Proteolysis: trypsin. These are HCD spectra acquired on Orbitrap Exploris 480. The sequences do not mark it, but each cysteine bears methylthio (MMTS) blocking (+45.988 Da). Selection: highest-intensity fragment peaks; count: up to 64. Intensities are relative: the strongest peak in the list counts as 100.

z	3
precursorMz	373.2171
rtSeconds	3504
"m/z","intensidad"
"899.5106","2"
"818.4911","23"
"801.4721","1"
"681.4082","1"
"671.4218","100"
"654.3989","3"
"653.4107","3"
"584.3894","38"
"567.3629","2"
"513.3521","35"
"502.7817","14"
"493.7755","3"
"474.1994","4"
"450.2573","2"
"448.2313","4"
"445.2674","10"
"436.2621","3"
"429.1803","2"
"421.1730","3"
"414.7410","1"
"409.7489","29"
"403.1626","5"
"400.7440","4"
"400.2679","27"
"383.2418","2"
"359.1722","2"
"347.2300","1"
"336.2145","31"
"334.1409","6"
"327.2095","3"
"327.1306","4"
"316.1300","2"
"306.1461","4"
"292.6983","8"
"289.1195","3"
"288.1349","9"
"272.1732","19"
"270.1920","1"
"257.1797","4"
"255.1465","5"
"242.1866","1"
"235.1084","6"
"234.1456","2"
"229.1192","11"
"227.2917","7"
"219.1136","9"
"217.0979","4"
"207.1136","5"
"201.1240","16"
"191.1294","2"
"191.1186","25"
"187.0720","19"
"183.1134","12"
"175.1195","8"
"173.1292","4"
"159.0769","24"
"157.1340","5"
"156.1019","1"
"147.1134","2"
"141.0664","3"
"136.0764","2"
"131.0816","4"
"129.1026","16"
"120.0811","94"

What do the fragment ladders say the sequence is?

In neutral form, the 3+ precursor at m/z 373.2171 has a mass of 1116.629 Da.

y ladder, read from the C-terminal end, beginning with water plus a proton (19.018):
y1 175.1195: +156.1017 = R
y2 272.1732: +97.0537 = P
y3 400.2679: +128.0947 = K
y4 513.3521: +113.0842 = L/I
y5 584.3894: +71.0373 = A
y6 671.4218: +87.0324 = S
y7 818.4911: +147.0693 = F
Going from the last y ion to the whole peptide (MH+): 299.15 = a gap (could be L/I + W, in either order)

So far the sequence reads [299.15]FSALKPR, with masses in place of the unread parts. L is written for L/I.

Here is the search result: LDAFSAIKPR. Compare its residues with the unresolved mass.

299.15: LDA, 299.148 by calculation
Peptide mass: 1116.629 Da (calculated).

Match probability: 99%
Fragment matches: 671.4218: y6+; 120.0811: imm(F); 584.3894: y5+; 513.3521: y4+; 336.2145: y6++; 409.7489: y7++; 400.2679: y3+; 191.1186: int AF-CO; 159.0769: int SA; 818.4911: y7+; 272.1732: y2+; 187.0720: int DA; 201.1240: a2+; 502.7817: y9++; 229.1192: b2+; 445.2674: y8++; 219.1136: int AF; 288.1349: int AFS-H2O; 175.1195: y1+; 292.6983: y5++; 334.1409: int DAF; 235.1084: int FS; 207.1136: int FS-CO; 255.1465: y2-NH3+; 217.0979: int FS-H2O; 131.0816: int SA-CO; 306.1461: int AFS; 400.7440: y7-H2O++; 257.1797: y4++; 141.0664: int SA-H2O; 654.3989: y6-NH3+; 493.7755: y9-H2O++; 436.2621: y8-H2O++; 653.4107: y6-H2O+; 421.1730: int DAFS; 327.2095: y6-H2O++; 383.2418: y3-NH3+; 567.3629: y5-NH3+; 242.1866: int IK